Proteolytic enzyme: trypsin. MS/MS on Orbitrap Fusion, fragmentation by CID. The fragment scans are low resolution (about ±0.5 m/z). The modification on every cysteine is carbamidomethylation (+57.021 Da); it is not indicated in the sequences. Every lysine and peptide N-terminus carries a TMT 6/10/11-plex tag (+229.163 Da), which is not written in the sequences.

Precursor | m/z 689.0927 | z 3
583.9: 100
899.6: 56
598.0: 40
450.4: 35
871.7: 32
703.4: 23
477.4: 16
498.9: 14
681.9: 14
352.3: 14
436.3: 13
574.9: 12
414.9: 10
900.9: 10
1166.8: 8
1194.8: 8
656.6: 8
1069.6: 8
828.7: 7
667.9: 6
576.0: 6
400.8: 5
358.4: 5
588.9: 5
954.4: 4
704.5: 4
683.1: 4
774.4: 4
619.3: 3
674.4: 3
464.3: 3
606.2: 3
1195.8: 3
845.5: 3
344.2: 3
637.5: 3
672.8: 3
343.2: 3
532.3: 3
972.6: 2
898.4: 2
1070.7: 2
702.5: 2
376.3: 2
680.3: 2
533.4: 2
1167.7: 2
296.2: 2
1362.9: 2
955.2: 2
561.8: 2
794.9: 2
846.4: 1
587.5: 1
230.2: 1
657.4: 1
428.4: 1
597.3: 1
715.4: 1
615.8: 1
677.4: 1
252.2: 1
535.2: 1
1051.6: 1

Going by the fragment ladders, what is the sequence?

Precursor m/z = 689.0927, charge = 3+, neutral mass = 2064.256 Da.

Series: y; read from: C-terminus; start: water plus a proton (19.018):
y1 376.3: +357.3 = K(+229.16)
y2 477.4: +101.1 = T
y4 703.4: +226.0 = tentatively E + P, or L/I + L/I, order unknown
y5 774.4: +71.0 = A
y6 871.7: +97.3 = P
y7 972.6: +100.9 = T
y8 1069.6: +97.0 = P
y9 1166.8: +97.2 = P
From the last y ion to the whole peptide (MH+): 898.5 = residues not identified by this step

The b series is read from the N-terminus and starts from a proton (1.007):
b1 587.5: +586.5 = K(+229.16) with the terminal +229.16
b(n) 828.7: +241.2 = tentatively L/I + Q, order unknown
b(n) 899.6: +70.9 = A
b(n) 1194.8: +295.2 = residues not identified by this step
b(n) 1362.9: +168.1 = tentatively A + P, order unknown

What the steps support is K<gap 241.2>APPTPA<gap 226.0>TK; they leave the rest open.

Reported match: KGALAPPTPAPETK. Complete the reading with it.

The gap of 241.2 is GAL, calculated 241.143.
The gap of 226.0 is PE, calculated 226.095.
Total: 2064.255 Da calculated, 2064.256 Da from the precursor.

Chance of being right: 0.99
Peak assignments: 376.3 y1, 477.4 y2, 703.4 y4, 352.3 y4²⁺, 774.4 y5, 871.7 y6, 436.3 y6²⁺, 972.6 y7, 1069.6 y8, 1166.8 y9, 583.9 y9²⁺, 587.5 b1, 828.7 b4, 414.9 b4²⁺, 899.6 b5, 450.4 b5²⁺, 498.9 b6²⁺, 1194.8 b8, 598.0 b8²⁺, 1362.9 b10, 681.9 b10²⁺, 845.5 b13²⁺, 574.9 y9-H2O²⁺, 702.5 y12-H2O²⁺, 588.9 b8-H2O²⁺, 637.5 b9-H2O²⁺, 683.1 parent-H2O³⁺, 704.5 y4 M+1, 1070.7 y8 M+1, 1167.7 y9 M+1, 1195.8 b8 M+1